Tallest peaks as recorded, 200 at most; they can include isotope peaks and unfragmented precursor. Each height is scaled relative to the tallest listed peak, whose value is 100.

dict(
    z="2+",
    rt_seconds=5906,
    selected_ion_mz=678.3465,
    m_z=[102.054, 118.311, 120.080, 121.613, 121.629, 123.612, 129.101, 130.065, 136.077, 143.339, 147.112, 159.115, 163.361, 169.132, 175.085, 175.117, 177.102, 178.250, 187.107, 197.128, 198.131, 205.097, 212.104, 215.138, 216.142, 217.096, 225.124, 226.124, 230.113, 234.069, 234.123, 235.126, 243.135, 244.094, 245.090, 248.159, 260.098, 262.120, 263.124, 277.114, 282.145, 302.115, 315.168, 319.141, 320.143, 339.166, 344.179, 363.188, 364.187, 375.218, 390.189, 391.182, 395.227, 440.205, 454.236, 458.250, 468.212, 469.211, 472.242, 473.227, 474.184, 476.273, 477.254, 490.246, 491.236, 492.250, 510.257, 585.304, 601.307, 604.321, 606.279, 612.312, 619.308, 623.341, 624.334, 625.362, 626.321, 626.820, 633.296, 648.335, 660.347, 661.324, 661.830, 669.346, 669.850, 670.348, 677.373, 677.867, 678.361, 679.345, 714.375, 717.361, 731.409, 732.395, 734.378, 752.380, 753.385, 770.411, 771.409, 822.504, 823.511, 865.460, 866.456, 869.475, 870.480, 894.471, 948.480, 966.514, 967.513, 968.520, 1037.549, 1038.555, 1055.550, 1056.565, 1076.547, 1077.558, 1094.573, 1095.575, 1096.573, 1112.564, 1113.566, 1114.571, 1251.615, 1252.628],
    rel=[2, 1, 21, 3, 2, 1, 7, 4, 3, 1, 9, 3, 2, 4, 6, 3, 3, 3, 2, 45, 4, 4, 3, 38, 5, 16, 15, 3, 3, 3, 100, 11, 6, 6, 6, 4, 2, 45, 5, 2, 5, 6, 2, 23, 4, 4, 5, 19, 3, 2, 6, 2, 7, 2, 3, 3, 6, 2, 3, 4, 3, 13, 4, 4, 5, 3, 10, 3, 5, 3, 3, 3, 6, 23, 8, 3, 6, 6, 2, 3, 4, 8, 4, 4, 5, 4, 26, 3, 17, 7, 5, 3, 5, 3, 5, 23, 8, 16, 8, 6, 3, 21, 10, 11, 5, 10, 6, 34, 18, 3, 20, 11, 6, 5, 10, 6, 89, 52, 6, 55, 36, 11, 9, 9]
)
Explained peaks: 234.123 a2; 1094.573 b10; 1095.575 b10 M+1; 262.120 b2; 197.128 internal TL-H2O; 215.138 internal TL; 966.514 y8; 319.141 b3; 623.341 y5; 752.380 y6; 865.460 y7; 120.080 Imm-F; 1037.549 y9; 363.188 y3; 967.513 y8 M+1; 225.124 internal LE-H2O; 476.273 y4; 1038.555 y9 M+1; 235.126 a2 M+1; 866.456 y7 M+1; 1076.547 b10-H2O; 147.112 y1; 753.385 y6 M+1; 129.101 y1-H2O; 245.090 b2-NH3; 302.115 b3-NH3; 1096.573 b10 M+2; 1077.558 b10-H2O M+1; 243.135 internal LE; 344.179 internal TLE; 669.850 precursor-H2O++ M+1; 263.124 b2 M+1; 734.378 y6-H2O; 216.142 internal TL M+1; 320.143 b3 M+1; 198.131 internal TL-H2O M+1; 205.097 internal FG; 669.346 precursor-H2O++; 670.348 precursor-H2O++ M+2; 604.321 b6; 968.520 y8 M+2; 177.102 internal FG-CO; 612.312 y11-H2O++; 230.113 internal GAT; 212.104 internal GAT-H2O; 102.054 Imm-E
Proposed peptides:
1) NFGATLEFITDK (99%)
Modifications: none | Molecular formula: C62H94N14O20 | Monoisotopic mass: 1354.6769 Da | Precursor error: +1.2 ppm | Matched intensity: 61% | Bonds covered: 10 of 11 | Neutral mass: 1354.678 Da

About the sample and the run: Recorded for this sample: organism: Saccharomyces cerevisiae. Protease: trypsin. The method of fragmentation was HCD.